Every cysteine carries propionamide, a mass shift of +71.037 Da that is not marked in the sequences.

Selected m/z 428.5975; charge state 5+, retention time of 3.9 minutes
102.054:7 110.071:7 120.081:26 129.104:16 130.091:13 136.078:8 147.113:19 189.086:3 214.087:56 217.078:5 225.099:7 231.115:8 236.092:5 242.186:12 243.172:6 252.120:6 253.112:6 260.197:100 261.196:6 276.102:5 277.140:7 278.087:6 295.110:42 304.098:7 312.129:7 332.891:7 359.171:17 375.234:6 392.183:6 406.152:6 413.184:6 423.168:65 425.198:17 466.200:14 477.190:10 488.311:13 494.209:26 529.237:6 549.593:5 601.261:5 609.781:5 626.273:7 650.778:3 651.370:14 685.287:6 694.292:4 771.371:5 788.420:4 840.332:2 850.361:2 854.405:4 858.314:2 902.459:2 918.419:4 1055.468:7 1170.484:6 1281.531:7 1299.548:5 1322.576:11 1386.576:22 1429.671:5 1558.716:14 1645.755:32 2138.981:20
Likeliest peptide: FM[+15.9949]QASEDHM[+15.9949]KNHYLDLK, confident
Modified residues: oxidation on M2 and oxidation on M9; Theoretical neutral mass: 2137.9561 Da; Precursor error: -2.3 ppm; Share of listed intensity explained: 58%; Bond coverage: 11 of 16; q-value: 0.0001; Species: Dicentrarchus labrax
Peak assignments:
102.054 7 imm. E
110.071 7 imm. H
120.081 26 imm. F
129.104 16 ?
130.091 13 ?
136.078 8 imm. Y
147.113 19 y1
189.086 3 ?
214.087 56 ?
217.078 5 ?
225.099 7 ?
231.115 8 ?
236.092 5 ?
242.186 12 y2-H2O
243.172 6 y2-NH3
252.120 6 ?
253.112 6 ?
260.197 100 y2
261.196 6 ?
276.102 5 internal M[+15.9949]Q
277.140 7 ?
278.087 6 ?
295.110 42 b2
304.098 7 ?
312.129 7 ?
332.891 7 ?
359.171 17 b3-CH4SO
375.234 6 ?
392.183 6 ?
406.152 6 ?
413.184 6 ?
423.168 65 b3
425.198 17 precursor-NH3⁵⁺
466.200 14 ?
477.190 10 b4-NH3
488.311 13 y4
494.209 26 b4
529.237 6 internal HYLD
549.593 5 ?
601.261 5 ?
609.781 5 ?
626.273 7 ?
650.778 3 ?
651.370 14 y5
685.287 6 ?
694.292 4 ?
771.371 5 y12-NH3²⁺
788.420 4 y6
840.332 2 ?
850.361 2 ?
854.405 4 ?
858.314 2 ?
902.459 2 y7
918.419 4 ?
1055.468 7 ?
1170.484 6 ?
1281.531 7 ?
1299.548 5 ?
1322.576 11 ?
1386.576 22 ?
1429.671 5 y11
1558.716 14 y12
1645.755 32 y13
2138.981 20 ?

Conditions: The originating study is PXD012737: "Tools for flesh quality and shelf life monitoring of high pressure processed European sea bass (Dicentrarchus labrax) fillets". The sample was taken from Dicentrarchus labrax. Conditions of this sample: run type: pooled QC. Cleavage enzyme: trypsin. Which instrument? TripleTOF 5600.